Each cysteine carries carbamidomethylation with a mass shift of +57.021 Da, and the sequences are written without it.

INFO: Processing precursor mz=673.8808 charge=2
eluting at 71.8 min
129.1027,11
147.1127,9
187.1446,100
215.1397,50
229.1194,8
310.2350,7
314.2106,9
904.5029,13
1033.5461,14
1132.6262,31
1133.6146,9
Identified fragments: y1 +K at 147.11 | y8 at 904.50 | y9 +E at 1033.55 | y10 +V at 1132.63 | b2 +TI at 215.14 | b3 +V at 314.21 | y1-H2O at 129.10 | a2 at 187.14 | internal VE at 229.12
Likeliest peptide: TIVESQLSDVKK
Confidence: 90%
Alternatives: none found
PTMs: none
Elemental formula: C58H103N15O21
Theoretical neutral mass: 1345.7453 Da
Mass error: +1.3 ppm
Source protein: Heat shock protein 110 (hsp-110, Q05036)
Residues whose order the peaks leave open: T1-I2, S5-K11

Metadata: Origin (species): Caenorhabditis elegans. The sample was digested using trypsin. MS/MS on Q Exactive HF, fragmentation by HCD.